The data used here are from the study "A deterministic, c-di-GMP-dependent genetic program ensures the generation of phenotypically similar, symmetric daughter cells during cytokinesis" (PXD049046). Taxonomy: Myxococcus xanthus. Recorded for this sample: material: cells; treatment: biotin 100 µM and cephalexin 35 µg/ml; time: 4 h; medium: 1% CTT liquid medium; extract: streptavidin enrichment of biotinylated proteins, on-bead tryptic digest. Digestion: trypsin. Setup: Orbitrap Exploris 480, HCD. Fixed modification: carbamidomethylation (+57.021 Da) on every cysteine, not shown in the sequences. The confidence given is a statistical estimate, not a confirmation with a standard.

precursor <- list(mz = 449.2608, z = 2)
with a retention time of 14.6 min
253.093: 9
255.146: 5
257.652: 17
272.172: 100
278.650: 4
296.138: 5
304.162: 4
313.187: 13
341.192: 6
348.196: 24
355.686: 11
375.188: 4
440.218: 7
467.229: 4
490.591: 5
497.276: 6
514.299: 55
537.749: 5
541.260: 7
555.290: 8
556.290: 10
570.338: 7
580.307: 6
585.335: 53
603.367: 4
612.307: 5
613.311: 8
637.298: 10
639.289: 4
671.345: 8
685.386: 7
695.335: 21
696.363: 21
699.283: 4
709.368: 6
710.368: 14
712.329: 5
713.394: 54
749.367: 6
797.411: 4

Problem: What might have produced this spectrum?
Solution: ALQAPLER
Estimated confidence: almost certain
Other candidates: none found

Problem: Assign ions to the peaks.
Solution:
mz,ion
304.162,y2
514.299,y4
257.652,y4 2+
585.335,y5
713.394,y6
313.187,b3
497.276,y4-NH3
696.363,y6-NH3
348.196,y6-H2O 2+

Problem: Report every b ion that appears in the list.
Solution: b3.